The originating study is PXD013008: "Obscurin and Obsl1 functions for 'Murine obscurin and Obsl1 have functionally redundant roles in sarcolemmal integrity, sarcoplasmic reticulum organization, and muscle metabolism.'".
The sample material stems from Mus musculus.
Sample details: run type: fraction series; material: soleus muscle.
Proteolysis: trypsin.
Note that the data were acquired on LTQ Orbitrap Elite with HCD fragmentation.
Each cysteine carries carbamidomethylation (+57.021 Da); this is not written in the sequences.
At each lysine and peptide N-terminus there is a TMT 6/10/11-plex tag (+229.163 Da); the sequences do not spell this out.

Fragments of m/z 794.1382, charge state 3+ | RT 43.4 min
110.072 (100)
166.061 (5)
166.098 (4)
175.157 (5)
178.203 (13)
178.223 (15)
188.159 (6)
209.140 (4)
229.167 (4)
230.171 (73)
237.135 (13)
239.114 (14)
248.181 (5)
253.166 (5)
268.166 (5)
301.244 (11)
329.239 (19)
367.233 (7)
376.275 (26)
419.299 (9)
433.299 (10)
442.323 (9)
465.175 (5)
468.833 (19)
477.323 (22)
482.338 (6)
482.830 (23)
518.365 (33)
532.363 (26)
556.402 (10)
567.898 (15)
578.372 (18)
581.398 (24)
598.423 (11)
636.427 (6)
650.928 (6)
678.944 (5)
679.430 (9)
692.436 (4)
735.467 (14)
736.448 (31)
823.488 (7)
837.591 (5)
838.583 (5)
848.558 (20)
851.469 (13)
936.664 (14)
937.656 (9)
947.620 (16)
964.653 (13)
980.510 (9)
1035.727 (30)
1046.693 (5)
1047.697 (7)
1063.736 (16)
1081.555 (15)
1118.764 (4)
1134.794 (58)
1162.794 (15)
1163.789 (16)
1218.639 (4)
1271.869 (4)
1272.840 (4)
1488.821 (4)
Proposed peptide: VLRPGLVVVHTEDGTTTK, almost certain
Modifications: only the fixed ones
Formula: C100[13C]8H184N26[15N]2O31
Calculated monoisotopic mass: 2379.3891 Da
Precursor error: +1.5 ppm
Bond coverage: 15 of 17
Protein match: ATP synthase F(1) complex subunit delta, mitochondrial (Atp5f1d, Q9D3D9)
Location: 79-96
Measured neutral mass: 2379.393 Da
Specificity: one end was not made by the enzyme
Stretches of unproven order: P4-L6
Fragment matches:
110.072 (100) [imm H]
166.061 (5) [?]
166.098 (4) [?]
175.157 (5) [?]
178.203 (13) [?]
178.223 (15) [?]
188.159 (6) [?]
209.140 (4) [int. VH-CO]
229.167 (4) [?]
230.171 (73) [cleaved tag]
237.135 (13) [int. VH]
239.114 (14) [int. HT]
248.181 (5) [?]
253.166 (5) [?]
268.166 (5) [int. PGL]
301.244 (11) [a1]
329.239 (19) [b1]
367.233 (7) [int. PGLV]
376.275 (26) [y1]
419.299 (9) [?]
433.299 (10) [b6(2+)]
442.323 (9) [b2]
465.175 (5) [?]
468.833 (19) [?]
477.323 (22) [y2]
482.338 (6) [?]
482.830 (23) [b7(2+)]
518.365 (33) [?]
532.363 (26) [b8(2+)]
556.402 (10) [?]
567.898 (15) [?]
578.372 (18) [y3]
581.398 (24) [b3-NH3]
598.423 (11) [b3]
636.427 (6) [?]
650.928 (6) [?]
678.944 (5) [?]
679.430 (9) [y4]
692.436 (4) [b11-NH3(2+)]
735.467 (14) [b5-NH3]
736.448 (31) [y5]
823.488 (7) [?]
837.591 (5) [?]
838.583 (5) [?]
848.558 (20) [b6-NH3]
851.469 (13) [y6]
936.664 (14) [?]
937.656 (9) [?]
947.620 (16) [b7-NH3]
964.653 (13) [b7]
980.510 (9) [y7]
1035.727 (30) [?]
1046.693 (5) [b8-NH3]
1047.697 (7) [b8-NH3 13C]
1063.736 (16) [?]
1081.555 (15) [y8]
1118.764 (4) [?]
1134.794 (58) [a9]
1162.794 (15) [b9]
1163.789 (16) [b9 13C]
1218.639 (4) [?]
1271.869 (4) [?]
1272.840 (4) [?]
1488.821 (4) [?]